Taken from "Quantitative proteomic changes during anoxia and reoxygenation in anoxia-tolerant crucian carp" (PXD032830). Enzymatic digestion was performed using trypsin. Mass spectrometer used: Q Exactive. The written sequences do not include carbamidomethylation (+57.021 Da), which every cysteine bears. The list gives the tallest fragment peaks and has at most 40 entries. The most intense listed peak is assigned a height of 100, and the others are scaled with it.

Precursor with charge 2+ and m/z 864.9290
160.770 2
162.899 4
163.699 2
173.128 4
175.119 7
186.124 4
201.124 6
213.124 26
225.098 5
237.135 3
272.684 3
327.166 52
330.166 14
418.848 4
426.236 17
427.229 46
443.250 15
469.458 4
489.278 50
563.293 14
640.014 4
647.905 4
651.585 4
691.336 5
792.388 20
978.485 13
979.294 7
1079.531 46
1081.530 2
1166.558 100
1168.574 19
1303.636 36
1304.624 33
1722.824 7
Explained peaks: [(175.119, "y1"), (489.278, "y4"), (691.336, "y6"), (792.388, "y7"), (978.485, "y9"), (1079.531, "y10"), (1166.558, "y11"), (213.124, "b2"), (327.166, "b3"), (426.236, "b4"), (563.293, "b5"), (173.128, "int(VT-CO)"), (201.124, "int(VT)"), (225.098, "int(HS)"), (237.135, "int(VH)")]
Putative peptide: (ac)-AVNVHSTSVTSDNLSR
Chance of being right: 0.99
Bond coverage: 10 of 15